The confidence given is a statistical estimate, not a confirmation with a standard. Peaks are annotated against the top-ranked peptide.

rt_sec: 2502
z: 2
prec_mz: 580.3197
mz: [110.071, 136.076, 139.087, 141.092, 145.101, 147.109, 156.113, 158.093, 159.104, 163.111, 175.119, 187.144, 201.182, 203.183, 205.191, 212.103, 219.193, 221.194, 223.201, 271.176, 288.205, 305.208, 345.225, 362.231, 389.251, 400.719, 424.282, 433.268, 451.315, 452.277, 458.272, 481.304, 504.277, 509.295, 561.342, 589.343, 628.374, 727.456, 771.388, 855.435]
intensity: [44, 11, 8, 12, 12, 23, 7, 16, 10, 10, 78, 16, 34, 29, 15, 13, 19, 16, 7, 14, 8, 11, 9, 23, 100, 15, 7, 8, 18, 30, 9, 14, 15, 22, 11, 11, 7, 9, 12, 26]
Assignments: y3+ = 389.251, y1+ = 175.119, b5-NH3+ = 855.435, b1+ = 362.231, b2+ = 509.295, y1-NH3+ = 158.093, y4+ = 504.277, y2-NH3+ = 271.176, a2+ = 481.304, b4+ = 771.388, y2+ = 288.205, a3+ = 628.374
Plausible peptides:
1. [iTRAQ8plex]-GFFN[Deamidated]TLR (confidence 99%)
Modifications: an iTRAQ 8-plex tag on the N-terminus and deamidation on N4; Precursor mass error: -7.9 ppm; Intensity explained: 44%; Bonds covered: 6 of 6; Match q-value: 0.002; Observed mass: 1158.625 Da; Residues whose order the peaks leave open: none

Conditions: Species: Capra hircus. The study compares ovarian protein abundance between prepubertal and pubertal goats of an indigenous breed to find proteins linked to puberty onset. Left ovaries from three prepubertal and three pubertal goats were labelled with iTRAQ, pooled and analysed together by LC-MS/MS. Sample details: strain: Anhui white goat; material: ovary; itraq mix: prepubertal and pubertal ovaries. Enzyme: trypsin. The instrument in this experiment was Q Exactive HF.